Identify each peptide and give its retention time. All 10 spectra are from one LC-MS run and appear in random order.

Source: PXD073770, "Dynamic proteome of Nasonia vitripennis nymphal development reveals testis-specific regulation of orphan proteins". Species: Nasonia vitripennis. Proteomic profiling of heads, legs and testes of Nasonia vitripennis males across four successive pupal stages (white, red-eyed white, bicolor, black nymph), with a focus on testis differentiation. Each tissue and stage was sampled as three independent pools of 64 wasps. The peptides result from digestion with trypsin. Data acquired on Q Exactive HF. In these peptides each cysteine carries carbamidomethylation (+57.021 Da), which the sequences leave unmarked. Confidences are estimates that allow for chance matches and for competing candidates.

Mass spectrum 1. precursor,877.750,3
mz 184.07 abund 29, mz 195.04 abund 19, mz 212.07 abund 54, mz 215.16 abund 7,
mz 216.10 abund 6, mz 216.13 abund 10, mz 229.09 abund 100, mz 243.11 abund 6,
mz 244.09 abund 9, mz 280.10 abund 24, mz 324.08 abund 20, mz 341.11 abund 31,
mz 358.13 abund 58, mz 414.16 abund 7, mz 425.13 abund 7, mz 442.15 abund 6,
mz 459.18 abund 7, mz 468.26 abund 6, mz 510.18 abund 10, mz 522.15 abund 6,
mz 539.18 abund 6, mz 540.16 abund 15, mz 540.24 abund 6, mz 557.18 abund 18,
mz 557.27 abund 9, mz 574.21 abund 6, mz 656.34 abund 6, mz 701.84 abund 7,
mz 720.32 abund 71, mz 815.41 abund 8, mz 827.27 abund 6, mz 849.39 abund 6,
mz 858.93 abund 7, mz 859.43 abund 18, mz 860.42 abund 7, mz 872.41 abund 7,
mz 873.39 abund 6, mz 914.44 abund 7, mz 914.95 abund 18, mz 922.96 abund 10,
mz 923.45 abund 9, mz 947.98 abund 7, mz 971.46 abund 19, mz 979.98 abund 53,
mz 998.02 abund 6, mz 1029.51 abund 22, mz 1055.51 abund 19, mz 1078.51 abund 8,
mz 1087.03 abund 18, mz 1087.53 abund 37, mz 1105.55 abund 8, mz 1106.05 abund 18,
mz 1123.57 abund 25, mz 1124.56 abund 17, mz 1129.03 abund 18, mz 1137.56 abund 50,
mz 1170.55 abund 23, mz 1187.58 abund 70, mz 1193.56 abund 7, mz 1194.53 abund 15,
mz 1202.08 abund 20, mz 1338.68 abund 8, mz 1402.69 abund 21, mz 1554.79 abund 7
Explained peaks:
280.10,y2
510.18,y4
720.32,y6
1187.58,y10
1402.69,y12
701.84,y12^2
815.41,y14^2
858.93,y15^2
922.96,y16^2
979.98,y17^2
1029.51,y18^2
1087.03,y19^2
1137.56,y20^2
1202.08,y21^2
229.09,b2
358.13,b3
459.18,b4
574.21,b5
216.10,y2-CH4SO
1123.57,y10-CH4SO
1170.55,y10-NH3
914.44,y16-NH3^2
947.98,y17-CH4SO^2
971.46,y17-NH3^2
1078.51,y19-NH3^2
1105.55,y20-CH4SO^2
1129.03,y20-NH3^2
1193.56,y21-NH3^2
212.07,b2-NH3
341.11,b3-NH3
442.15,b4-NH3
557.18,b5-NH3
216.13,internal SK
243.11,internal NQ
244.09,internal NE
468.26,internal KPNQ
1087.53,y19^2 13C
1106.05,y20-CH4SO^2 13C
Peptide matches:
* NNETDVNQSNISKPNQKPLTEM(+15.99)N - high
Recorded at 29.3 min

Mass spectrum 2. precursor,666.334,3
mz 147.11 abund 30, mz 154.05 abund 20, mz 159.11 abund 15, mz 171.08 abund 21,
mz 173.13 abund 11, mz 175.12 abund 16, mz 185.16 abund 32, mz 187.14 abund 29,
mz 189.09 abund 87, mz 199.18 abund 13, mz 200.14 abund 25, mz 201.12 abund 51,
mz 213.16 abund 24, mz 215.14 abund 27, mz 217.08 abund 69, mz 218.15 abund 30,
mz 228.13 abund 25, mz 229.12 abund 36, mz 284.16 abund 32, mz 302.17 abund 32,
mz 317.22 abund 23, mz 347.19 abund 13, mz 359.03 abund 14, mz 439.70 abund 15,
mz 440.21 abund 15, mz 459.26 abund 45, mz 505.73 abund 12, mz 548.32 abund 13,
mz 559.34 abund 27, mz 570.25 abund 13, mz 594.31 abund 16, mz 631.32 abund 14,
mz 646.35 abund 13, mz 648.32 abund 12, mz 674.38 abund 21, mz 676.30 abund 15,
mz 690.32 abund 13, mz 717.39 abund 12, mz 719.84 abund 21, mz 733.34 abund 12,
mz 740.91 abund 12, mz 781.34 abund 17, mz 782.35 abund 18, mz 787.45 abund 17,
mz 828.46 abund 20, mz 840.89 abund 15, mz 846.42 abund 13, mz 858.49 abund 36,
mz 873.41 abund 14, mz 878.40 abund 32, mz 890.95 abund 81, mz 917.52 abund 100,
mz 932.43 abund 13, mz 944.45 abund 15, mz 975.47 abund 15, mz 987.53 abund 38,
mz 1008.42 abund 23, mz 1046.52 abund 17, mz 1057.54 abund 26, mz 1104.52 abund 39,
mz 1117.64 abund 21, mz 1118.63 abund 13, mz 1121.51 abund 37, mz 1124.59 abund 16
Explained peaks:
147.11,y1
218.15,y2
317.22,y3
159.11,y3^2
559.34,y5
674.38,y6
787.45,y7
858.49,y8
987.53,y9
1124.59,y10
740.91,y13^2
890.95,y16^2
594.31,y16^3
217.08,b2
873.41,b8
505.73,b9^2
570.25,b10^2
719.84,b13^2
840.89,b15^2
200.14,y2-H2O
201.12,y2-NH3
189.09,a2
Peptide matches:
* SEGDQDKLHEAIDLEVAK - high
Further peaks fit a co-eluting peptide: TLSLPSGKPYLR (2+), giving y1 175.12, b2 215.14, b3 302.17, y4 548.32, y8 917.52, y10 1117.64
Recorded at 48.5 min

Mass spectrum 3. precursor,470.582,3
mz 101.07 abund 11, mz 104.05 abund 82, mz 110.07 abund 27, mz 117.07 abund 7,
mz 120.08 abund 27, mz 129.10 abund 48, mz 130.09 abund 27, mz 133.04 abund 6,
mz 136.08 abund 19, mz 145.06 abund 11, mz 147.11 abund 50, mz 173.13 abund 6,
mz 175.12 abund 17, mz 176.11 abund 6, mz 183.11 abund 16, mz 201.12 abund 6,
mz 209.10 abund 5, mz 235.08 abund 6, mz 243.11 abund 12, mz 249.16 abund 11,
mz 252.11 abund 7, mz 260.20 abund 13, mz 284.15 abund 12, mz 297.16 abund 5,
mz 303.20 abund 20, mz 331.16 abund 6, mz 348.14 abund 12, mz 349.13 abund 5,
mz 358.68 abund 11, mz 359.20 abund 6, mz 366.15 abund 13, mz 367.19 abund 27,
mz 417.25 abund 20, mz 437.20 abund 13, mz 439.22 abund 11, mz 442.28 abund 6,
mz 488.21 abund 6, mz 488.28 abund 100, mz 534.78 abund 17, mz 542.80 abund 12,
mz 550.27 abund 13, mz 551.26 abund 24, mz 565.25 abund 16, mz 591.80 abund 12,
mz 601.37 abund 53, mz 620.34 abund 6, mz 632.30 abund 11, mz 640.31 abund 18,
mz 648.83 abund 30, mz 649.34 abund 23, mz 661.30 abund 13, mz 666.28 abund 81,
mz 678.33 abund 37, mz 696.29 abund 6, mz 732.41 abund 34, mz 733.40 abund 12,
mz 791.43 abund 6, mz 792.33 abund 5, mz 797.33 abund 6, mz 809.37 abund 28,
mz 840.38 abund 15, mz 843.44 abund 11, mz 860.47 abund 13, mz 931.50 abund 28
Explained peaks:
147.11,y1
303.20,y3
417.25,y4
488.28,y5
601.37,y6
732.41,y7
860.47,y8
931.50,y9
534.78,y10^2
591.80,y11^2
648.83,y12^2
550.27,b5
678.33,b6
809.37,b7
129.10,y1-H2O
130.09,y1-NH3
843.44,y8-NH3
640.31,y12-NH3^2
661.30,b6-NH3
331.16,b6-NH3^2
209.10,internal HA
243.11,internal ANG
252.11,internal NH
366.15,internal NNH
101.07,immonium Q
104.05,immonium M
110.07,immonium H
Peptide matches:
* LNNHAQMIANGVK - high
Recorded at 24.3 min

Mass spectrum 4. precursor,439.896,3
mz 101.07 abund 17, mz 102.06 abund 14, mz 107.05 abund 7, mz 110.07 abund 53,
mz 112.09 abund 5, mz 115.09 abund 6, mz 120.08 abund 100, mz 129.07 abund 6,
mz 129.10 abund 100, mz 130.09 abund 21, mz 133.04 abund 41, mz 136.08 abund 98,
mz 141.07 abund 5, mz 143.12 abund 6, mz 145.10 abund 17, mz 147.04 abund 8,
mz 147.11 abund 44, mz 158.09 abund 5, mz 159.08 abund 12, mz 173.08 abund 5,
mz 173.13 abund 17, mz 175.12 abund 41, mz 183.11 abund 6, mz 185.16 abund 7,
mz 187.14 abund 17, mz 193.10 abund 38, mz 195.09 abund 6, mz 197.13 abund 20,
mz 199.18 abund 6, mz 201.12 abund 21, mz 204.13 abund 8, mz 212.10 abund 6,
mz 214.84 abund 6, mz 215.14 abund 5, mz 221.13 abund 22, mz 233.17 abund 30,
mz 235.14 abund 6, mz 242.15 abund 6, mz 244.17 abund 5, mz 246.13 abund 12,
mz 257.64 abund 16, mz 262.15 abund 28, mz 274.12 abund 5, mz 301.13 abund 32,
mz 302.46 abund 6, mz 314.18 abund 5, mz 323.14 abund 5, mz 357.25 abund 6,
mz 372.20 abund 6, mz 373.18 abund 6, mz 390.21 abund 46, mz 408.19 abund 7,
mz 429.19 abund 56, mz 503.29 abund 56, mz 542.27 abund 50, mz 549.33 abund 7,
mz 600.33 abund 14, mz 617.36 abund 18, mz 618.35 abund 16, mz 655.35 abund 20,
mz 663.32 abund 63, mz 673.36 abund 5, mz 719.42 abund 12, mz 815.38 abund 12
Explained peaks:
175.12,y1
262.15,y2
390.21,y3
503.29,y4
663.32,y5
301.13,b2
429.19,b3
542.27,b4
655.35,b5
815.38,b6
408.19,b6^2
158.09,y1-NH3
372.20,y3-H2O
373.18,y3-NH3
242.15,internal QI
246.13,internal LC-CO
274.12,internal LC
101.07,immonium Q
110.07,immonium H
112.09,immonium R-NH3
133.04,immonium C(cam)
136.08,immonium Y
Peptide matches:
* YHQILCLQSR - high
Recorded at 37.5 min

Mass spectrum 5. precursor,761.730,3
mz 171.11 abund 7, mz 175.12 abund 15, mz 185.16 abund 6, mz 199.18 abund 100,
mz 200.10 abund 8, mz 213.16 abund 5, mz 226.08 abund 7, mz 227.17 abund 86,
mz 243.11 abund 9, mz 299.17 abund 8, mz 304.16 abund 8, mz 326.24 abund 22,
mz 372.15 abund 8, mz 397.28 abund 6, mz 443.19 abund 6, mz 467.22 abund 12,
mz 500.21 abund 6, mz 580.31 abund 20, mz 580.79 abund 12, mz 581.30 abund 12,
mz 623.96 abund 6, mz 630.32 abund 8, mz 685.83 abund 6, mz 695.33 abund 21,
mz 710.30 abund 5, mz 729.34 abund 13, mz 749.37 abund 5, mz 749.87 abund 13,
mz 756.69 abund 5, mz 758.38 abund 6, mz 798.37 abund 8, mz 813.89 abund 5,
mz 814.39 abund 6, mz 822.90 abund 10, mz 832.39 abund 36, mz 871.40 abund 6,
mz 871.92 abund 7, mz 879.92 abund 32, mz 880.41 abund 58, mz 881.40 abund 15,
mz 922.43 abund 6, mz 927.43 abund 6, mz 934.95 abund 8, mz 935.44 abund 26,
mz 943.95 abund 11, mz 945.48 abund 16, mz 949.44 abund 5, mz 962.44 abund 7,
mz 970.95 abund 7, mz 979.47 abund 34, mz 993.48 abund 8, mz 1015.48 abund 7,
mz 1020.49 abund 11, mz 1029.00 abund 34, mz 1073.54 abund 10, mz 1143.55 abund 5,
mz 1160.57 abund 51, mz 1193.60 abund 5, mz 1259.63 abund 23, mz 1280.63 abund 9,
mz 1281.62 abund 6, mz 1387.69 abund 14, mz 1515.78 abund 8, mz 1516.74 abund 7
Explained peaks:
175.12,y1
304.16,y2
467.22,y3
580.31,y4
695.33,y5
832.39,y6
945.48,y7
1073.54,y8
1160.57,y9
580.79,y9^2
1259.63,y10
630.32,y10^2
1387.69,y11
758.38,y12^2
822.90,y13^2
879.92,y14^2
943.95,y15^2
979.47,y16^2
1029.00,y17^2
227.17,b2
326.24,b3
397.28,b4
814.39,y6-H2O
685.83,y11-NH3^2
749.37,y12-H2O^2
749.87,y12-NH3^2
813.89,y13-H2O^2
871.40,y14-NH3^2
934.95,y15-H2O^2
935.44,y15-NH3^2
970.95,y16-NH3^2
1020.49,y17-NH3^2
199.18,a2
171.11,internal VA
185.16,internal IV-CO
200.10,internal AQ
213.16,internal IV
243.11,internal QN
299.17,internal VAQ
372.15,internal QNE
443.19,internal AQNE
500.21,internal QNEQ
Peptide matches:
* LIVAQNEQQVSQLHDLYER - high
Recorded at 59.0 min

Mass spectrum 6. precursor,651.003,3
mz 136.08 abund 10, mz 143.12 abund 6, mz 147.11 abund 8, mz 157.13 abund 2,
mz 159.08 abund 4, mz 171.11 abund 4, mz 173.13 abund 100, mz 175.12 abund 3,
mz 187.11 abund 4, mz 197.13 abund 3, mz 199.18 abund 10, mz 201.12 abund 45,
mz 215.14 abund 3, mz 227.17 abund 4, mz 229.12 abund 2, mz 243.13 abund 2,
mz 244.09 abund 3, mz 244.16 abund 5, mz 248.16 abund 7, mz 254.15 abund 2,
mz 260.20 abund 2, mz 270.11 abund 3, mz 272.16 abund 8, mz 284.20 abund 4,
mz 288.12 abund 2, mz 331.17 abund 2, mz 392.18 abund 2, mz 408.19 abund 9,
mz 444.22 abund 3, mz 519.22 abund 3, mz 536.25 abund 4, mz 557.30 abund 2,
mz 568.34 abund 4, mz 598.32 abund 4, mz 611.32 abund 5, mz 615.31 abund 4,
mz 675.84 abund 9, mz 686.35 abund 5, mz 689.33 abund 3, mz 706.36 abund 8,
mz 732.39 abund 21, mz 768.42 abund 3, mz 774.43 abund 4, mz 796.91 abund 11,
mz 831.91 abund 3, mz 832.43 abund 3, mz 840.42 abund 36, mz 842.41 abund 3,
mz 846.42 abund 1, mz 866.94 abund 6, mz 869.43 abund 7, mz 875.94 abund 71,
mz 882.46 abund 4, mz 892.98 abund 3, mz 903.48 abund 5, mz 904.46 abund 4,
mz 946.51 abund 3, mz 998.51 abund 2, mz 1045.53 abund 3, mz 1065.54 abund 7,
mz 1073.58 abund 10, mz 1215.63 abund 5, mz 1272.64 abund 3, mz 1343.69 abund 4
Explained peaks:
147.11,y1
248.16,y2
408.19,y3
536.25,y4
706.36,y6
1065.54,y9
611.32,y10^2
675.84,y11^2
732.39,y12^2
796.91,y13^2
840.42,y14^2
875.94,y15^2
201.12,b2
272.16,b3
519.22,y4-NH3
689.33,y6-NH3
831.91,y14-NH3^2
866.94,y15-H2O^2
254.15,b3-H2O
173.13,a2
244.16,a3
143.12,internal GL-CO
159.08,internal AS
171.11,internal GL
197.13,internal PV
215.14,internal EI-CO
243.13,internal EI
270.11,internal ASE-H2O
288.12,internal ASE
136.08,immonium Y
Peptide matches:
* SLASEIERPVYGLQCTK - high
Recorded at 59.8 min

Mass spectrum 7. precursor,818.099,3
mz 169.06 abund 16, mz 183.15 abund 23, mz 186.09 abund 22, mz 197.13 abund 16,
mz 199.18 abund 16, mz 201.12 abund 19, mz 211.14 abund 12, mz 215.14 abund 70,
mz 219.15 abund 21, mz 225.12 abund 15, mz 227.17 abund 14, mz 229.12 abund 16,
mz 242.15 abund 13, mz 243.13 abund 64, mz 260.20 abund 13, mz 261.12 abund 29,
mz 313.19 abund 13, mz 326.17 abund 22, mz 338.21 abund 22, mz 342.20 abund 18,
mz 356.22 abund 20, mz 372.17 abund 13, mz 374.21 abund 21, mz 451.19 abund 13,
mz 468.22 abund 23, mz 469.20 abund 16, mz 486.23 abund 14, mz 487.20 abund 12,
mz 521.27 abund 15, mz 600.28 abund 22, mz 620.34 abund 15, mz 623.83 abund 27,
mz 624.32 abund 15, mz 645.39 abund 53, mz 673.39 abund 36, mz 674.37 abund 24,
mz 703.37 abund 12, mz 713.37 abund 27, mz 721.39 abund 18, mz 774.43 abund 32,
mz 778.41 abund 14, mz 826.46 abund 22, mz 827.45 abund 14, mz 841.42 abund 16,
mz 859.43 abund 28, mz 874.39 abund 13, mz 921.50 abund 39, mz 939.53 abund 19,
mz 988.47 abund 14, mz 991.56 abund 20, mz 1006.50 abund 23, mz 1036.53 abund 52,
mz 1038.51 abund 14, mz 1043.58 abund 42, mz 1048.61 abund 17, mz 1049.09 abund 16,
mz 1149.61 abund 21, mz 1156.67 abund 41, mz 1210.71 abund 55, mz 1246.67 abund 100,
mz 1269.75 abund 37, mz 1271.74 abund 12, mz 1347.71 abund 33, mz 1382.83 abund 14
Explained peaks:
260.20,y2
673.39,y6
774.43,y7
921.50,y8
1036.53,y9
1149.61,y10
1246.67,y11
623.83,y11^2
1347.71,y12
186.09,b2
486.23,b6
859.43,b9
1006.50,b10
169.06,b2-NH3
468.22,b6-H2O
469.20,b6-NH3
841.42,b9-H2O
326.17,internal PLD
342.20,internal DLI
374.21,internal PYI
521.27,internal PYIF
620.34,internal PYIFV
721.39,internal PYIFVT
Peptide matches:
* GQGSGVPYIFVTPLDFTGQDLIK - high
Further peaks fit a co-eluting peptide: ELLLDLEELILINNGLPSSVKK (3+), giving b2 243.13, b3 356.22, y6 645.39, b7 826.46, y10 1043.58, y11 1156.67, y12 1269.75, y13 1382.83
Recorded at 89.1 min

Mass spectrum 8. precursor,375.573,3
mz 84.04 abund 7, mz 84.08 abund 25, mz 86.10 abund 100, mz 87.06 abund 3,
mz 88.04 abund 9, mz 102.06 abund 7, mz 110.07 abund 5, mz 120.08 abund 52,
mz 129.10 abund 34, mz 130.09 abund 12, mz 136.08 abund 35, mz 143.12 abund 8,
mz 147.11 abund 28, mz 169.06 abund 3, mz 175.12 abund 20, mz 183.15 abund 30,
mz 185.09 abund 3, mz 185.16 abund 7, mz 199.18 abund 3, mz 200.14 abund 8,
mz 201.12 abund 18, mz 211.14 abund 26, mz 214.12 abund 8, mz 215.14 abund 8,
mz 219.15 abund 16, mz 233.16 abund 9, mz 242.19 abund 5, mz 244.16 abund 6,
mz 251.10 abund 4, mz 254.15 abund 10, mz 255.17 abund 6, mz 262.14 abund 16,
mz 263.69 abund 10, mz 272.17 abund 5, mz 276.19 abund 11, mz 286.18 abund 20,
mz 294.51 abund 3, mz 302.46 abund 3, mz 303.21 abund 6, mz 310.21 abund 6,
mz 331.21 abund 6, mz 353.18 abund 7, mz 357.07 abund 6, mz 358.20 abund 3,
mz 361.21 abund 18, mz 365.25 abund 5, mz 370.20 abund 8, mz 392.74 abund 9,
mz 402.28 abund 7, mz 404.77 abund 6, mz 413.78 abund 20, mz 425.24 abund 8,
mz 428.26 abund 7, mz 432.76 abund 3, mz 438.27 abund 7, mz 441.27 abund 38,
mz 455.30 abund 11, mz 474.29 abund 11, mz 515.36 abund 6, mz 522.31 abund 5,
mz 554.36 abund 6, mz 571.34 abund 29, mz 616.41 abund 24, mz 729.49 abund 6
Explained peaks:
147.11,y1
262.14,y2
361.21,y3
474.29,y4
571.34,y5
286.18,y5^2
242.19,b2
455.30,b4
554.36,b5
129.10,y1-H2O
130.09,y1-NH3
438.27,b4-NH3
219.15,b4-H2O^2
310.21,internal VPL
425.24,internal PLVD
84.08,immonium K-NH3
86.10,immonium L/I
87.06,immonium N
88.04,immonium D
Peptide matches:
* LKVNVPLVDK - high
Further peaks fit a co-eluting peptide: EGIPLTIVKR (3+), giving y1 175.12, y2 303.21, y3 402.28, y4 515.36, y5 616.41, y6 729.49
Recorded at 46.3 min

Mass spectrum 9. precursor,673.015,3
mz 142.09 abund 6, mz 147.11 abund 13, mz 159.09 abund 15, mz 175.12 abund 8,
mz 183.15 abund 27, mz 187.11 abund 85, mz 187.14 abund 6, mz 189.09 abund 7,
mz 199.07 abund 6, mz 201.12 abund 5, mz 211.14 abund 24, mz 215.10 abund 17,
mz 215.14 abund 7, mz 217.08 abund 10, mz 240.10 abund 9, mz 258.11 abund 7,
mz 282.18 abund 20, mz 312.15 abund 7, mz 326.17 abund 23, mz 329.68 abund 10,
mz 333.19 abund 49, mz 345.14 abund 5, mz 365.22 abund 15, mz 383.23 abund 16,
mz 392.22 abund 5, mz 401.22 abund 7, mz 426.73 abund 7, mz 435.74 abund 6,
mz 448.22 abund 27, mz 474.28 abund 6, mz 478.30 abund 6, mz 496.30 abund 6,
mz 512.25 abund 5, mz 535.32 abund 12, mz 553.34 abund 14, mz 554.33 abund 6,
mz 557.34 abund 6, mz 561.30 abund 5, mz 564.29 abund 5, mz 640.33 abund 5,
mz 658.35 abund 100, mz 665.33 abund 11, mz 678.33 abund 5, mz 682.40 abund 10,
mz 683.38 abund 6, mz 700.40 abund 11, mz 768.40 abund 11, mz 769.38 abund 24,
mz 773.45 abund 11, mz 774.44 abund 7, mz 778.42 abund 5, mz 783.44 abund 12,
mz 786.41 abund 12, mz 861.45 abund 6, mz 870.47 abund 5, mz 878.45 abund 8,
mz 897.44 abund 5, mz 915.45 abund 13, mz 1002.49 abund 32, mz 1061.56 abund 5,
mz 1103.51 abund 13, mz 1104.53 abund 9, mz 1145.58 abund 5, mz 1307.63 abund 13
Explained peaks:
147.11,y1
333.19,y2
448.22,y3
561.30,y4
658.35,y5
329.68,y5^2
786.41,y6
915.45,y7
1002.49,y8
1307.63,y11
215.10,b2
312.15,b3
768.40,y6-H2O
769.38,y6-NH3
897.44,y7-H2O
187.11,a2
183.15,internal PL-CO
187.14,internal TL-CO
189.09,internal TS
199.07,internal SE-H2O
211.14,internal PL
215.14,internal TL
217.08,internal SE
240.10,internal EQ-H2O
258.11,internal EQ
282.18,internal PLA
326.17,internal PID
345.14,internal SEQ
383.23,internal PLAT
512.25,internal PIDW
159.09,immonium W
Peptide matches:
* DVPLATLGFTSEQPIDWK - high
Recorded at 85.6 min

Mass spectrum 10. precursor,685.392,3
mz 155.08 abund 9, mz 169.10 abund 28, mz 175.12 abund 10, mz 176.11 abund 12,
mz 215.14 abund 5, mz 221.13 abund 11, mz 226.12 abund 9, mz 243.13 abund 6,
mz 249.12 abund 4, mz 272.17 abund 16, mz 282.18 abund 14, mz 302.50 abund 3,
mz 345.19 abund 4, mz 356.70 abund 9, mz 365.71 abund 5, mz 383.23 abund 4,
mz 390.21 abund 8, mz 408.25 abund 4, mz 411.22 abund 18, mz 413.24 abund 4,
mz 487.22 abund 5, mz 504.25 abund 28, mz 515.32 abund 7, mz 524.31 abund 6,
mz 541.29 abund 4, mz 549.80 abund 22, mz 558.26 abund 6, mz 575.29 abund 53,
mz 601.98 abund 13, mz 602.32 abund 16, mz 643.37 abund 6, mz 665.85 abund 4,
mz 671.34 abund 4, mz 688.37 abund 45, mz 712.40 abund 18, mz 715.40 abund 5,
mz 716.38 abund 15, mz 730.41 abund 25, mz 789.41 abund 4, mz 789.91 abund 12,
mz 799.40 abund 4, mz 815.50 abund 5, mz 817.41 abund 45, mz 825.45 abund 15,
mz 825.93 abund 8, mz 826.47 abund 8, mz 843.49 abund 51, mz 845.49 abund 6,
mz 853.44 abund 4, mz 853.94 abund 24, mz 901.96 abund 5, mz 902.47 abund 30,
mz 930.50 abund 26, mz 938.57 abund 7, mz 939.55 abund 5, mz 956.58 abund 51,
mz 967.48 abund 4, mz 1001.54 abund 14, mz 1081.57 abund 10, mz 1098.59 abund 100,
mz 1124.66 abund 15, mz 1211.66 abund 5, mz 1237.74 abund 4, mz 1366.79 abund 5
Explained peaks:
175.12,y1
390.21,y3
504.25,y4
575.29,y5
688.37,y6
817.41,y7
930.50,y8
1001.54,y9
1098.59,y10
549.80,y10^2
1211.66,y11
515.32,b5
643.37,b6
730.41,b7
365.71,b7^2
843.49,b8
956.58,b9
1124.66,b11
1237.74,b12
1366.79,b13
487.22,y4-NH3
558.26,y5-NH3
671.34,y6-NH3
799.40,y7-H2O
1081.57,y10-NH3
541.29,y10-NH3^2
712.40,b7-H2O
356.70,b7-H2O^2
826.47,b8-NH3
413.24,b8-H2O^2
938.57,b9-H2O
939.55,b9-NH3
815.50,a8
169.10,internal PA
215.14,internal LE-CO
243.13,internal LE
282.18,internal IPA
411.22,internal PALE
524.31,internal PALEL
Peptide matches:
* KISSVQSIIPALELANSQR - high
Recorded at 74.3 min